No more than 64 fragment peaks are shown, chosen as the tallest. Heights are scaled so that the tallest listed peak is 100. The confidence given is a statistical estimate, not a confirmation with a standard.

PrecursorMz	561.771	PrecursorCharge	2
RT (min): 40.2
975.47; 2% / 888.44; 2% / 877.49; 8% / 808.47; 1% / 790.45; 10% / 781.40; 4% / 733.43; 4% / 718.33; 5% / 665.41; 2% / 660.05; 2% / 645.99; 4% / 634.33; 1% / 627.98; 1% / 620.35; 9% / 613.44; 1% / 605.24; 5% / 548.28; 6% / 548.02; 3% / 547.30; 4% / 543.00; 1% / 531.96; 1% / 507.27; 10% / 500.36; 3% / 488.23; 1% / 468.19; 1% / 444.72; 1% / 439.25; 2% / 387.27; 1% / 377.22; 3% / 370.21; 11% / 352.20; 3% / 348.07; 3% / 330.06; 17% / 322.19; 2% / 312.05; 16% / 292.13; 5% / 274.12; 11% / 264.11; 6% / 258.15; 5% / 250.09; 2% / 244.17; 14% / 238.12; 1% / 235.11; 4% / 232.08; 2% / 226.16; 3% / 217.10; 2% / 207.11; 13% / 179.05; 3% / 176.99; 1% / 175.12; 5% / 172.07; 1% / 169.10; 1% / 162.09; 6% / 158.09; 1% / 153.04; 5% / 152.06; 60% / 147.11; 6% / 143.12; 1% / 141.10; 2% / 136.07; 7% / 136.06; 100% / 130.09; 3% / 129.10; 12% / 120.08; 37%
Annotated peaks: 147.11 is y1 | 244.17 is y2 | 468.19 is y4 | 605.24 is y5 | 718.33 is y6 | 888.44 is y8 | 444.72 is y8(2+) | 975.47 is y9 | 488.23 is y9(2+) | 235.11 is b2 | 292.13 is b3 | 129.10 is y1-H2O | 130.09 is y1-NH3 | 226.16 is y2-H2O | 370.21 is y4-H3PO4 | 507.27 is y5-H3PO4 | 620.35 is y6-H3PO4 | 733.43 is y7-H3PO4 | 790.45 is y8-H3PO4 | 877.49 is y9-H3PO4 | 439.25 is y9-H3PO4(2+) | 217.10 is b2-H2O | 274.12 is b3-H2O | 781.40 is b8-H3PO4 | 207.11 is a2 | 258.15 is int(SGL) | 120.08 is immonium F
What it could be:
#1 FSGLLHGS[+79.9663]PK | confident
Mods: phosphorylation on S8; Matched intensity: 40%; Bonds covered: 8 of 9; Observed mass: 1121.527 Da

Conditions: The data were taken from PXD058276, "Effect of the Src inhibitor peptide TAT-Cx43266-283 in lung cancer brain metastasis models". The biological source of the sample is Mus musculus. Sample details: extract: phosphopeptides (titanium dioxide enrichment). The enzyme used for digestion was trypsin. MS used: Q Exactive.